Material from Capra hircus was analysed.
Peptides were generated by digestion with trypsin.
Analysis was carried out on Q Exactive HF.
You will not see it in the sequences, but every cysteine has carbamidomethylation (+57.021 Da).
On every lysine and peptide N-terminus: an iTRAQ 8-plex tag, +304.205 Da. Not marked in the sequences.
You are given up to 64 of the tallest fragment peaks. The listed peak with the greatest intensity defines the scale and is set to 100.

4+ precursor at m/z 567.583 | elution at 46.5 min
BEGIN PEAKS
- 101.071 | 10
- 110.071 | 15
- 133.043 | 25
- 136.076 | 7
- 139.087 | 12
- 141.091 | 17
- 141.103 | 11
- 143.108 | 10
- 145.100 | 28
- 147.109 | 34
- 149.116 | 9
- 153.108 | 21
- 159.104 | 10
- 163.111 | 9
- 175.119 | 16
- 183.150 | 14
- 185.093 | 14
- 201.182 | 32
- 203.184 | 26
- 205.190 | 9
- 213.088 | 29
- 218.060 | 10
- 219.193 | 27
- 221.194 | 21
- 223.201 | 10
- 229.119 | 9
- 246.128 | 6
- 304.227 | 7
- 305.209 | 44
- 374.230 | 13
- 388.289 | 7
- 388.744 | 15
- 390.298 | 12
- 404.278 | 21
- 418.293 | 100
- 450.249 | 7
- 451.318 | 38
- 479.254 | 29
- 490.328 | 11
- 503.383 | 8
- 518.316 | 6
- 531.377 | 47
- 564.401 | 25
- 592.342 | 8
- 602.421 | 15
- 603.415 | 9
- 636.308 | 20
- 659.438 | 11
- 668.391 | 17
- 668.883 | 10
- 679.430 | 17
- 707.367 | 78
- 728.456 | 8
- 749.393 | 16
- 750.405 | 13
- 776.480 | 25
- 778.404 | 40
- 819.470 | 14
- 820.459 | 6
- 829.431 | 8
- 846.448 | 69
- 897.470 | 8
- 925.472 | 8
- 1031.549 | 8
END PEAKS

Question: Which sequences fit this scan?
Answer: LIAGCIGKPLGEQFR
How sure: 0.99

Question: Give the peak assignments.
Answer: b1 418.293 | y7 846.448 | b2 531.377 | immonium C(cam) 133.043 | y5 636.308 | y9^2+ 668.391 | y1 175.119 | y6 749.393 | b3 602.421 | b5 819.470 | a1 390.298 | b4 659.438 | immonium Q 101.071 | internal IGK 603.415 | y7-NH3 829.431 | a2 503.383 | y3 450.249

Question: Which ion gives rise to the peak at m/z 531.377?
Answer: m/z 531.377 is identified as b2, representing the first 2 residues (LI), charge 1+.

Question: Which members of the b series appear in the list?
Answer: b1, b2, b3, b4 and b5.

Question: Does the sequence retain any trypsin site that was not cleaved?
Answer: The peptide contains none.